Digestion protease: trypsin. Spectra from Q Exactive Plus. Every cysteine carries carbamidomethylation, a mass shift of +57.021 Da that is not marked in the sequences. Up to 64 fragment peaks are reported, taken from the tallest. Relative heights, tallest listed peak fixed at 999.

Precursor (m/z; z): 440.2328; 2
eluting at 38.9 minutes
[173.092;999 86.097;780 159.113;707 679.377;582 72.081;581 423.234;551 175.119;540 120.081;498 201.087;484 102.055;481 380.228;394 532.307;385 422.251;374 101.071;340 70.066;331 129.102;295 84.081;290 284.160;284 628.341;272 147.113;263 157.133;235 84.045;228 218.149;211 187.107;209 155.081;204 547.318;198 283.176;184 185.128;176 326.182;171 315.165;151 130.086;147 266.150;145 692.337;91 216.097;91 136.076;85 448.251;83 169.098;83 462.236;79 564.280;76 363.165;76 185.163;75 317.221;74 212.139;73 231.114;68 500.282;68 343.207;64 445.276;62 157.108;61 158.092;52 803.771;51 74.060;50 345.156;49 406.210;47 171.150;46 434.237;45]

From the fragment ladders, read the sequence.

With a charge of 2+, the precursor at m/z 440.2328 amounts to 878.451 Da as a neutral molecule.

The y ions, taken from the C-terminus, build up from water plus a proton (19.018):
y1 147.113: +128.095 = K
y2 218.149: +71.036 = A
y3 317.221: +99.072 = V
y4 445.276: +128.055 = Q
y5 532.307: +87.031 = S
y6 679.377: +147.070 = F
From the last y ion up to MH+: 200.08 = a gap that fits A + E (order open)

Reading, N- to C-terminus: <200.08>FSQVAK (unresolved stretches are given as masses).

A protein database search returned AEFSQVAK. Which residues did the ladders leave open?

- AE: calculated 200.080, observed 200.08
The whole peptide comes to 878.450 Da, against 878.451 measured.

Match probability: 99%
Peak identities: y1 +K 147.113; y2 +A 218.149; y3 +V 317.221; y4 +Q 445.276; y5 +S 532.307; y6 +F 679.377; b2 +AE 201.087; y1-H2O 129.102; y1-NH3 130.086; a2 173.092; int(SQV) 315.165; int(FSQ-H2O) 345.156; int(FSQ) 363.165; int(FSQV) 462.236; imm V 72.081; imm E-H2O 84.045; imm K-NH3 84.081; imm Q 101.071; imm E 102.055; imm F 120.081